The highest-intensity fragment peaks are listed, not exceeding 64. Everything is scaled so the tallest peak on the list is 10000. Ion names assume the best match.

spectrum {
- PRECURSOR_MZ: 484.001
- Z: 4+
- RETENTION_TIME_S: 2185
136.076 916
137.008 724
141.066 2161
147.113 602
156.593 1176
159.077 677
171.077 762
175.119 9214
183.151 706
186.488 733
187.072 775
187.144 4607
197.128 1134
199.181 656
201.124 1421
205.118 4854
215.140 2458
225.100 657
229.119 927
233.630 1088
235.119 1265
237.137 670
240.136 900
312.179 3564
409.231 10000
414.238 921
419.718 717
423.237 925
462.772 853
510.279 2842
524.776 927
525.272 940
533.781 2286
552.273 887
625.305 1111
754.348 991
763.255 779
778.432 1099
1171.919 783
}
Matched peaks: y1 +R 175.119, y2 +H 312.179, y2^2 156.593, y3 +P 409.231, y3^2 205.118, y4 +T 510.279, y5 +D 625.305, y6 +E 754.348, b2 +GE 187.072, b4 +KV 414.238, b10^2 533.781, b5-H2O 525.272, b10-H2O^2 524.776, a2 159.077, internal-TL-CO 187.144, internal-TL-H2O 197.128, internal-VT 201.124, internal-TL 215.140, internal-SH 225.100, internal-VE 229.119, internal-PH 235.119, internal-HV 237.137, internal-VSHV 423.237
Top candidate: GEKVEVSHVTLEDTPHR
Confidence: 0.99
Mods: none
Molecular formula: C82H133N25O29
Intensity explained: 79%
Precursor neutral mass: 1931.975 Da

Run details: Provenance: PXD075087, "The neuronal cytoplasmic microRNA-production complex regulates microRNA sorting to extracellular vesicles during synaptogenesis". The sample was sourced from Rattus norvegicus. Proteomics of TRBP immunoprecipitates from rat primary neurons at 7 days in vitro, to find TRBP-interacting RNA-binding proteins. The study links TRBP to microRNA sorting into extracellular vesicles. Only TRBP immunoprecipitation runs are shown here. Sample details: material: primary embryonic neurons; time: 7 days in vitro; treatment: TRBP antibody immunoprecipitation. Protease used: trypsin. Instrument of acquisition: Q Exactive Plus.